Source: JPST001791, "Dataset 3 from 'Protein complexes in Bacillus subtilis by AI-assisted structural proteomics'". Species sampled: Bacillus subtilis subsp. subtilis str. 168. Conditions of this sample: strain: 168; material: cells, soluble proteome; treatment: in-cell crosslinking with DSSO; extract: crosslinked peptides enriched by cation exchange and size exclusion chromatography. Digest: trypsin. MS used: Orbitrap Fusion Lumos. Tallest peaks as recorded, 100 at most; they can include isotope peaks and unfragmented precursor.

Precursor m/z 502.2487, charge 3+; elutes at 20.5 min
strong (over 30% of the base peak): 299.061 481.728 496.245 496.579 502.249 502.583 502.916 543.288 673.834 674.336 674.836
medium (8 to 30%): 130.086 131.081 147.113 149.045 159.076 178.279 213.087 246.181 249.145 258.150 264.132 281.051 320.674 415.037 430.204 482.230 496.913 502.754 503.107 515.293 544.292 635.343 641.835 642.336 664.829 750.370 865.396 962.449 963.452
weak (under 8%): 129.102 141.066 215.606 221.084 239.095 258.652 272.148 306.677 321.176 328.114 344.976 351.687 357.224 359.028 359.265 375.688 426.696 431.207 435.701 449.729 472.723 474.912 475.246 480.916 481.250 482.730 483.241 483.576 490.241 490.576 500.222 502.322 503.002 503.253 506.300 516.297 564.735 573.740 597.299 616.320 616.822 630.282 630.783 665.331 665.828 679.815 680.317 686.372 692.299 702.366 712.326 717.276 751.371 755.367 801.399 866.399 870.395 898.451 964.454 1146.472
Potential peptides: {"GTDRIPDDEM(+15.99)LVK": "99%"}
Molecular formula: C62H105N17O24S; Calculated mass: 1503.7239 Da; Explained intensity: 80%; Cleavages seen: 12 of 12; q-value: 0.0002; Protein match: Flagellar motor switch phosphatase FliY (fliY, P24073); Residues: 178-190; Measured neutral mass: 1503.724 Da; Order not shown by the fragments: none
Fragment matches:
673.83: y11^2
502.25: p^3
502.58: p^3 iso1
674.34: y11^2 iso1
496.25: p-18^3
543.29: b5
481.73: y8^2
496.58: p-18^3 iso1
502.92: p^3 iso2
674.84: y11^2 iso2
482.23: y8^2 iso1
962.45: y8
430.20: b4
750.37: y6
131.08: a2
147.11: y1
865.40: y7
496.91: p-18^3 iso2
159.08: b2
320.67: b6^2
213.09: int. PD
515.29: a5
544.29: b5 iso1
963.45: y8 iso1
641.84: y11-64^2
664.83: y11-18^2
635.34: y5
642.34: y11-64^2 iso1
130.09: y1-17
246.18: y2
616.32: y10^2
506.30: y4
483.24: y12^3
480.92: p-64^3
679.82: b12^2
866.40: y7 iso1
483.58: y12^3 iso1
680.32: b12^2 iso1
751.37: y6 iso1
449.73: y8-64^2
755.37: b7
272.15: b5^2
630.28: b11^2
616.82: y10^2 iso1
665.33: y11-18^2 iso1
500.22: b9^2
359.27: y3
870.40: b8
503.25: p^3 iso3
482.73: y8^2 iso2
215.61: b4^2
573.74: b10^2
129.10: y1-18
426.70: b8-18^2
801.40: y7-64
321.18: b6^2 iso1
898.45: y8-64
328.11: int. PDD
431.21: b4 iso1
564.74: b10-18^2
630.78: b11^2 iso1
665.83: y11-18^2 iso2
686.37: y6-64
717.28: int. PDDEM(+15.99)L
472.72: y8-18^2
435.70: b8^2
964.45: y8 iso2
1146.47: b10
481.25: p-64^3 iso1
516.30: a5 iso1
141.07: b2-18
375.69: y6^2